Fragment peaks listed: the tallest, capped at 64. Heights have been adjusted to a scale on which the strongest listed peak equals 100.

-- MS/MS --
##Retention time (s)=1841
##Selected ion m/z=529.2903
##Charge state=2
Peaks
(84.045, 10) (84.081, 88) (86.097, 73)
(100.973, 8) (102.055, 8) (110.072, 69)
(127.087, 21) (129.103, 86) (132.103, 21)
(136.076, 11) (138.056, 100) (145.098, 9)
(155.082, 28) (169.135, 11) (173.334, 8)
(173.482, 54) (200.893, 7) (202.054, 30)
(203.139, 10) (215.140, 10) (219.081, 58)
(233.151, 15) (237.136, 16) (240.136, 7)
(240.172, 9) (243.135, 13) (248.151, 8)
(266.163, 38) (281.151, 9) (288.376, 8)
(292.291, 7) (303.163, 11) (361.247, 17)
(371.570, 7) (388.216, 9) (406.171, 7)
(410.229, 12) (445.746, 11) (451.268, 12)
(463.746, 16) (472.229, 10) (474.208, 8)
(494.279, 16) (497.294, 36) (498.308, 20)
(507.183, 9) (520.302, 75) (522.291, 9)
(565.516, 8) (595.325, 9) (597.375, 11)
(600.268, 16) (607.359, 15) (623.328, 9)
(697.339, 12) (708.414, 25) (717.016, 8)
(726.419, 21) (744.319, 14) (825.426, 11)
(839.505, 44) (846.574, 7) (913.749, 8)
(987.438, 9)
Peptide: AM(ox)LEVHKTL (0.99)
Mods: oxidation on M2
Elemental formula: C46H80N12O14S
Precursor error: +2.2 ppm
Bonds covered: 7 of 8
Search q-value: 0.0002
Source protein: Kinesin-like protein KIF11 (KIF11, P52732)
Position in protein: 558-566
Protein's organism: Homo sapiens
Measured neutral mass: 1056.566 Da
Residues whose order the peaks leave open: A1-M2
What each peak is: y1 +L = 132.103, y2 +T = 233.151, y3 +K = 361.247, y4 +H = 498.308, y5 +V = 597.375, y6 +E = 726.419, y7 +L = 839.505, b2 +AM(ox) = 219.081, b6 = 697.339, b8^2 +KT = 463.746, y2-18 = 215.140, y6-18 = 708.414, b2-64 = 155.082, precursor-64^2 = 497.294, internal EVHK = 494.279, imm(E-18) = 84.045, imm(K-17) = 84.081, imm(L/I) = 86.097, imm(E) = 102.055, imm(H) = 110.072

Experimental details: Sampled organism(s): Homo sapiens. HLA-I complexes from SK-N-MC/HLA-A*02:01 cells were immunoprecipitated (bb7.2 then w6/32) and acid-eluted. Peptides were fractionated on monolithic C18 RP-HPLC into pools, then analysed label-free on an Orbitrap Fusion. Sample conditions: run type: fraction series; strain: SK-N-MC expressing HLA-A*02:01; material: cells; health: Ewing sarcoma; treatment: interferon gamma; dose: 100 IU/mL; time: 24 h; extract: HLA class I peptides (bb7.2 immunoprecipitation); fraction: 6. Protease treatment was omitted before the peptides were measured. For these measurements the instrument was Orbitrap Fusion and fragmentation was done by HCD.